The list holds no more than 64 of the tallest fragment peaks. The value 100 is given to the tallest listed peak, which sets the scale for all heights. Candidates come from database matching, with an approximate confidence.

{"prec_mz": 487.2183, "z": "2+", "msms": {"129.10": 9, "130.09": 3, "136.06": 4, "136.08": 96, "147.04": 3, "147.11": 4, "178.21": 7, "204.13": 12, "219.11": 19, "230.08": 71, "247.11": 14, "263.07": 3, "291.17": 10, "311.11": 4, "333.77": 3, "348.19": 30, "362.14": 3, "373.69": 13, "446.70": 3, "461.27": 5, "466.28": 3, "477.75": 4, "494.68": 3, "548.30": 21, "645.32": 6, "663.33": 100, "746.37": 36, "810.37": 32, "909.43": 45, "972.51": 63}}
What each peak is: 147.11 (y1 +K), 204.13 (y2 +G), 291.17 (y3 +S), 348.19 (y4 +G), 461.27 (y5 +L), 548.30 (y6 +S), 663.33 (y7 +D), 810.37 (y8 +M[Oxidation]), 311.11 (b2 +YM[Oxidation]), 129.10 (y1-H2O), 130.09 (y1-NH3), 645.32 (y7-H2O), 746.37 (y8-CH4SO), 247.11 (b2-CH4SO), 263.07 (int. M[Oxidation]D), 136.08 (Imm-Y)
Top hit: YM[Oxidation]DSLGSGK
Probability correct: 0.99
Runners-up: nothing close
Modified residues: oxidation on M2 | Elemental formula: C40H64N10O16S | Monoisotopic mass: 972.4222 Da | Backbone bonds with an ion: 8 of 8 | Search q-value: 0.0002 | Precursor neutral mass: 972.422 Da | Order not fixed by the main ion series: none

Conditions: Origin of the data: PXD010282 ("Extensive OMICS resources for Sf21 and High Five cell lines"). Species in the dataset: Spodoptera frugiperda and Trichoplusia ni. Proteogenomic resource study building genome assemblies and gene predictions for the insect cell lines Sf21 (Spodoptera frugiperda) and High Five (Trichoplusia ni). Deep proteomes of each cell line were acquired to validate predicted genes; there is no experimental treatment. Sample conditions: strain: High Five; material: cells; extract: tryptic peptides, high pH reversed-phase prefractionated; method: MaxQuant Andromeda peak list, HCD FTMS. Proteins were subjected to digestion with trypsin. Charge deconvolution was applied to those fragments whose charge was readable.